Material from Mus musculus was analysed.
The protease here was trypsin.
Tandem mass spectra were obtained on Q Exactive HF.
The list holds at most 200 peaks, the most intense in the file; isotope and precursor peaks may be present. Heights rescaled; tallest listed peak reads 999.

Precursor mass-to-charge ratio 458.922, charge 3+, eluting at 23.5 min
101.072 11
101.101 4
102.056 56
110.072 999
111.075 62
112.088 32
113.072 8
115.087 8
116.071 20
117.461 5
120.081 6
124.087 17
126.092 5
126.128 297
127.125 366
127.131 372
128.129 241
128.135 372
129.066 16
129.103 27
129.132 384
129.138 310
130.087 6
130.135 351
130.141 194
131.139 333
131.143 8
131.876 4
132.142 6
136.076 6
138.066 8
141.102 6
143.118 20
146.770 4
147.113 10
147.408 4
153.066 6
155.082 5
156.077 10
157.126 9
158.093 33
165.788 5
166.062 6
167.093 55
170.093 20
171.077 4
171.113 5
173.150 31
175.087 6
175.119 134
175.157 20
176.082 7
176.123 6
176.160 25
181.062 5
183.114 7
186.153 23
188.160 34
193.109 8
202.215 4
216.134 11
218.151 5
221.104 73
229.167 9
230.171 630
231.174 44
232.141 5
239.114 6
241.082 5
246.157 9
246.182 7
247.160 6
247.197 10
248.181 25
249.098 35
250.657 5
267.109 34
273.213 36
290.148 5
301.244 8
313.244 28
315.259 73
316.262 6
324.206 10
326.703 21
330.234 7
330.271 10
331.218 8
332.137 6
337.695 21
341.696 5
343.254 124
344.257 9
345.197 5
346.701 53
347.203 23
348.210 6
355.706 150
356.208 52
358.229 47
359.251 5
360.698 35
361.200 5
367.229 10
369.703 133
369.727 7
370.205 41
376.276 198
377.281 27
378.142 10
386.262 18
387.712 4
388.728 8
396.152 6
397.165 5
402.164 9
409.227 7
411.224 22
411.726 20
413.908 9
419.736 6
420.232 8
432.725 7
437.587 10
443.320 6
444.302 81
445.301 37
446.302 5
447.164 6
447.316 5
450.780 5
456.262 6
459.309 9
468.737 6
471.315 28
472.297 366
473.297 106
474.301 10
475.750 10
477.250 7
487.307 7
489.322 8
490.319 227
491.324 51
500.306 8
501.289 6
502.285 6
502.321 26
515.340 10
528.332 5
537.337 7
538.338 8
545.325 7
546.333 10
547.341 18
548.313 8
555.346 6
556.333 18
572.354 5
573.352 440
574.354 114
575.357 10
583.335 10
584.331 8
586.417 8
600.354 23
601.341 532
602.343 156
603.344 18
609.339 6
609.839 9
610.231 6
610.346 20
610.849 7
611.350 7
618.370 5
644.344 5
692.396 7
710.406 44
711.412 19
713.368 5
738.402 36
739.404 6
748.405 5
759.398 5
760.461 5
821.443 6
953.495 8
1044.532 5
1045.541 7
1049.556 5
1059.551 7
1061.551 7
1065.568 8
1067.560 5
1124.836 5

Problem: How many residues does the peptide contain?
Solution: Residue count: 7.

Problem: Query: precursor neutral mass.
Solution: 1373.744 Da, obtained as 3 × (m/z − 1.00728).

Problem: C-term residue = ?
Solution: Lysine [K].

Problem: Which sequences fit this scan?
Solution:
#1 (tmt)-LEEHM(ox)NK(tmt) (confident)

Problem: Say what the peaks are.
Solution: 376.276 y1 +K(tmt) | 490.319 y2 +N | 387.712 y4 2+ +HM(ox) | 343.254 b1 +(tmt)-L | 472.297 b2 +E | 601.341 b3 +E | 738.402 b4 +H | 369.703 b4 2+ | 359.251 y1-NH3 | 583.335 b3-H2O | 360.698 b4-H2O 2+ | 315.259 a1 | 444.302 a2 | 710.406 a4 | 437.587 precursor-CH4SO 3+ | 239.114 internal EH-CO | 249.098 internal EH-H2O | 267.109 internal EH | 378.142 internal EEH-H2O | 396.152 internal EEH | 102.056 imm(E) | 110.072 imm(H) | 230.171 cleaved tag | 126.128 tag reporter | 127.125 tag reporter | 127.131 tag reporter | 128.129 tag reporter | 128.135 tag reporter | 129.132 tag reporter | 129.138 tag reporter | 130.135 tag reporter | 130.141 tag reporter | 131.139 tag reporter | 131.143 tag reporter | 111.075 imm(H) isotope | 132.142 tag reporter isotope | 231.174 cleaved tag isotope | 316.262 a1 isotope | 344.257 b1 isotope | 361.200 b4-H2O 2+ isotope | 370.205 b4 2+ isotope | 377.281 y1 isotope | 473.297 b2 isotope | 474.301 b2 2nd isotope | 491.324 y2 isotope | 602.343 b3 isotope | 603.344 b3 2nd isotope | 711.412 a4 isotope | 739.404 b4 isotope

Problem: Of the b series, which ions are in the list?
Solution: b1, b2, b3 and b4.

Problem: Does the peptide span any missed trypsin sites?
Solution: There are none.